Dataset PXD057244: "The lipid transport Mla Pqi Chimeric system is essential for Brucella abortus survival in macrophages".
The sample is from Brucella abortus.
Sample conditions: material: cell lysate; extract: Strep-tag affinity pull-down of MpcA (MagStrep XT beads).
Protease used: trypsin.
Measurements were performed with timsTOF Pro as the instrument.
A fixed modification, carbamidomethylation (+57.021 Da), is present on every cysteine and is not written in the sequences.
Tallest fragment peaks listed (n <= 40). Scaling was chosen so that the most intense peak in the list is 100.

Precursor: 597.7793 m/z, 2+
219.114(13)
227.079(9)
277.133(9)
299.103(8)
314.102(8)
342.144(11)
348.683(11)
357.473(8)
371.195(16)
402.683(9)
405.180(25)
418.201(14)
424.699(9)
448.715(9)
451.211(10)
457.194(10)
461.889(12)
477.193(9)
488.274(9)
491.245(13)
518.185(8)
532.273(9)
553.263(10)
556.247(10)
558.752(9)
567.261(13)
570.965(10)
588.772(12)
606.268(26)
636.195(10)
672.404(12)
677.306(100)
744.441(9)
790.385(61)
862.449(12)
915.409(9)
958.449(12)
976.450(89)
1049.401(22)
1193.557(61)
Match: FAGELADCGVR
Match confidence: 0.99
Alternative assignments: none close
Source protein: GTP 3',8-cyclase (moaA, Q57DG3) | Organism: Brucella abortus | Residues the ladder does not order: F1-A2, G3-E4, C8-R11
Peak labels: b2 = 219.114, internal-AGEL = 371.195, b4 = 405.180, y8-H2O++ = 451.211, y4 = 491.245, parent-H2O++ = 588.772, y5 = 606.268, y6 = 677.306, y7 = 790.385, y9-H2O = 958.449, y9 = 976.450